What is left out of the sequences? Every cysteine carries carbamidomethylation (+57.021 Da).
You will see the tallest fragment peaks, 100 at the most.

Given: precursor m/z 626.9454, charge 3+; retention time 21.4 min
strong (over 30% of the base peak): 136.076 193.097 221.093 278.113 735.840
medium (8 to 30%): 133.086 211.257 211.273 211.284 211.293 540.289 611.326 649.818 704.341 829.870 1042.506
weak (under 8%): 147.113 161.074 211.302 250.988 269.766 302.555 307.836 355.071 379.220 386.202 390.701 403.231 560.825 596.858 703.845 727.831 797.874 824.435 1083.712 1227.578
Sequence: GYGMGDAGQAM(ox)NVAHQQK [0.99]
PTMs: oxidation on M11; Formula: C76H119N25O27S2; Theoretical neutral mass: 1877.8149 Da; Mass error: -0.3 ppm; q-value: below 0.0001; Protein match: Pyruvate dehydrogenase E1 component (pdhA, Q59097); Precursor neutral mass: 1877.814 Da
Ions assigned: imm Y = 136.08, y1 = 147.11, a2 = 193.10, b2 = 221.09, b3 = 278.11, y3-NH3 = 386.20, y3 = 403.23, y4 = 540.29, y5 = 611.33, y12^2 = 649.82, y14-CH4SO^2 = 703.85, y14-CH4SO^2 isotope = 704.34, y14^2 = 735.84, y16-CH4SO^2 = 797.87, y7 = 824.44, y16^2 = 829.87, y9 = 1042.51, y11 = 1227.58

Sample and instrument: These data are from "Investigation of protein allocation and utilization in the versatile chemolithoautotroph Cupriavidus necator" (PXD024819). Source organism: Cupriavidus necator H16. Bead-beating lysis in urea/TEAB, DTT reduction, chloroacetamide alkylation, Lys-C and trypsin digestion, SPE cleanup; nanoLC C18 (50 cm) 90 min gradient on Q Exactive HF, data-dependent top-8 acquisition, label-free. Recorded for this sample: strain: H16 (DSM 428); genome: GCA_000009285.2; material: whole cells; setting: chemostat steady state; medium: minimal medium, ammonium limitation (fructose carbon source); dilution rate: 0.20 per hour. Protease for the digest: trypsin. The fragmentation method was HCD, and the measurements were made on Q Exactive HF.